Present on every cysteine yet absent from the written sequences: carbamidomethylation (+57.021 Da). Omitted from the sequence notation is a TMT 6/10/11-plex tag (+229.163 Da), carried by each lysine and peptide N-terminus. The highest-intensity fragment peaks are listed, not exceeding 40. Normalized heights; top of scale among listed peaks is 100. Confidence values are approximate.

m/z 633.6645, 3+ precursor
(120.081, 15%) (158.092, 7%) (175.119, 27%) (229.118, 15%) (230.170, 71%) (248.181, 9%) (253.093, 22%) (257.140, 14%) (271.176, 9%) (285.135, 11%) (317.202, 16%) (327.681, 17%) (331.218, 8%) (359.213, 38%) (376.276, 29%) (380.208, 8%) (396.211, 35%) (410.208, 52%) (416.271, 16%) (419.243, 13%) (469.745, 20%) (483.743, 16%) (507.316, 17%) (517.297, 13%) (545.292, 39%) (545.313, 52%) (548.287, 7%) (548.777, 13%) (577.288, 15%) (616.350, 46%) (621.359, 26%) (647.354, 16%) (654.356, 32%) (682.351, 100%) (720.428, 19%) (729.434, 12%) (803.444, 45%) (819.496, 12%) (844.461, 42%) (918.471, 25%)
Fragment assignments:
  175.12 y1 +R
  419.24 y3 +MI
  548.29 y4 +E
  647.35 y5 +V
  803.44 y7 +GV
  918.47 y8 +D
  317.20 b1 +S
  416.27 b2 +V
  545.31 b3 +E
  616.35 b4 +A
  729.43 b5 +L
  844.46 b6 +D
  548.78 b8 2+ +HD
  577.29 b9 2+ +G
  158.09 y1-NH3
  271.18 y2-NH3
  230.17 tag ion
Rank 1: SVEALDHDGVVEMIR, 0.99
Formula: C78[13C]4H136N21[15N]O27S; Theoretical neutral mass: 1897.9771 Da; Matched intensity: 43%; Cleavages seen: 13 of 14; From protein: Na(+)/H(+) exchange regulatory cofactor NHE-RF3 (Pdzk1, Q9JIL4); Residues: 295-309; Taxon: Mus musculus
Looks chimeric with: EWHHFLVVNMK, charge 3, m/z 633.36; its peaks: y1 376.28, y2 507.32, b2 545.29, y3 621.36, b3 682.35, y4 720.43, y5 819.50

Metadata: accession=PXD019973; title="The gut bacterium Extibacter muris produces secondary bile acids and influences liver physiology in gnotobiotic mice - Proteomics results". The sample comes from Mus musculus. Mice were colonized from birth with the minimal microbiota Oligo-MM with or without Extibacter muris and fed a low-fat or high-fat diet for eight weeks. Liver proteomes were measured by TMT-labelled untargeted proteomics to assess the effect of E. muris colonization. The sample: material: liver. Proteolysis: trypsin. The mass spectrometer used for acquisition was Q Exactive HF.